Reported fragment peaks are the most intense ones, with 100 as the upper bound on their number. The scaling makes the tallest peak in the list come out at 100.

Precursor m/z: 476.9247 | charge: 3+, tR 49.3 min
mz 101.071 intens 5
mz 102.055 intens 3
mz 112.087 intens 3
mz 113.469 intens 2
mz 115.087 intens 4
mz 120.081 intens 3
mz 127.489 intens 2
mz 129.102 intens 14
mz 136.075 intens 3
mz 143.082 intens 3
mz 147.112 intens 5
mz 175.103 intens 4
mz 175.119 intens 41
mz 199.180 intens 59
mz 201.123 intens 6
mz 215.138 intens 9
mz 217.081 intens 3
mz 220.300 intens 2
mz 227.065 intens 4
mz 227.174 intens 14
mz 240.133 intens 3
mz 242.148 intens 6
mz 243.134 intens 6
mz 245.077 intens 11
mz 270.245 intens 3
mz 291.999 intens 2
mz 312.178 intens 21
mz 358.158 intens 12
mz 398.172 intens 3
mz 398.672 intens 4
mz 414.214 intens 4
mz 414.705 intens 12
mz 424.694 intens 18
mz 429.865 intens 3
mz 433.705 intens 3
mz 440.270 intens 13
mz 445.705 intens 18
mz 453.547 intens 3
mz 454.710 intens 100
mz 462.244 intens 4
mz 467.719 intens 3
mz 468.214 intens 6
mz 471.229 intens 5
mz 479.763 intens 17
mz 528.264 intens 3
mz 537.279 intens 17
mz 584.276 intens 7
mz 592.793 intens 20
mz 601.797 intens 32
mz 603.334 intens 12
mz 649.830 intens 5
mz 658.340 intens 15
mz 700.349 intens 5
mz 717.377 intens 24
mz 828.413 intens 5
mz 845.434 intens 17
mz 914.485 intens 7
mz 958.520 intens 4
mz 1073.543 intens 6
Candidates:
  LLEDLQNYKHR, high, 99%
Monoisotopic mass: 1427.7521 Da; Mass error: +0.1 ppm; Protein: YugK (BATR1942_13525, A0ABM5M0D3); Location: 231-241; Species: Bacillus atrophaeus
Interpreted peaks: 175.119: y1, 312.178: y2, 440.270: y3, 603.334: y4, 717.377: y5, 845.434: y6, 958.520: y7, 479.763: y7 2+, 1073.543: y8, 537.279: y8 2+, 601.797: y9 2+, 658.340: y10 2+, 227.174: b2, 700.349: y5-NH3, 828.413: y6-NH3, 414.705: y6-NH3 2+, 592.793: y9-H2O 2+, 649.830: y10-NH3 2+, 199.180: a2, 215.138: LE-CO internal, 217.081: ED-CO internal, 227.065: ED-H2O internal, 242.148: LQ internal, 243.134: LE internal, 245.077: ED internal, 358.158: LED internal, 101.071: immonium Q, 102.055: immonium E, 112.087: immonium R-NH3, 136.075: immonium Y

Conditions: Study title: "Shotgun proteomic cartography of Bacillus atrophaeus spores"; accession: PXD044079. Taxonomy: Bacillus atrophaeus ATCC 9372. Sample conditions: strain: ATCC 9372; material: spores; extract: SDS-PAGE single band, trypsin digest. For digestion, trypsin was used. Instrument = Q Exactive HF.